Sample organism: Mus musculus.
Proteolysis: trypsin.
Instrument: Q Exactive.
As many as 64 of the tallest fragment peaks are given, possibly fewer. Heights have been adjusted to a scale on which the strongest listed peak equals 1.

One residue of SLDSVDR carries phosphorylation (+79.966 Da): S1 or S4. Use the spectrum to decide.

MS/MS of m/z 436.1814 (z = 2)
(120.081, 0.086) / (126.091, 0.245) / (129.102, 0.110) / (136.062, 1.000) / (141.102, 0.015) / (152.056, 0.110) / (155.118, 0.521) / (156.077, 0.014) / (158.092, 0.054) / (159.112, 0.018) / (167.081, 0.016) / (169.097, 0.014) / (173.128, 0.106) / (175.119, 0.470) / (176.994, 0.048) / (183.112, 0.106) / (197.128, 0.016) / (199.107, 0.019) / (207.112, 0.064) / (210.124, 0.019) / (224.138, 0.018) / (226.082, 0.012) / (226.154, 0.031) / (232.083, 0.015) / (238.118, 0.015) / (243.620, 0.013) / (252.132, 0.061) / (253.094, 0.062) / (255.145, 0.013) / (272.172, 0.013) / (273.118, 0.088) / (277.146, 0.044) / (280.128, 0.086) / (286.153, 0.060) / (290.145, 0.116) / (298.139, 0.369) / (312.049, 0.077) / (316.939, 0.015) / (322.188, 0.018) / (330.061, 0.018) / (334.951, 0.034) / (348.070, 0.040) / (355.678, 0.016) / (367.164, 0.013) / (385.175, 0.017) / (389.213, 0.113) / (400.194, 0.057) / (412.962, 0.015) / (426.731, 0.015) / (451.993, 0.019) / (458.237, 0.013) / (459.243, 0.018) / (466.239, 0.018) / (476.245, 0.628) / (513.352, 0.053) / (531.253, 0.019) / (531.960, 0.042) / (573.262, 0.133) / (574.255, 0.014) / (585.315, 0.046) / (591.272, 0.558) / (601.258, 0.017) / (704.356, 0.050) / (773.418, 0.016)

site: S1 | peptide: S[Phospho]LDSVDR. Take y4+ at 476.245, y5+ at 591.272 and y6+ at 704.356: this evidence fits S1 and not S4.

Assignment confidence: 0.99
Peak labels:
476.25: y4+
591.27: y5+
175.12: y1+
298.14: b3-H3PO4+
573.26: y5-H2O+
290.15: y2+
389.21: y3+
183.11: b2-H3PO4+
273.12: y2-NH3+
253.09: a2+
158.09: y1-NH3+
704.36: y6+
385.18: b4-H3PO4+
458.24: y4-H2O+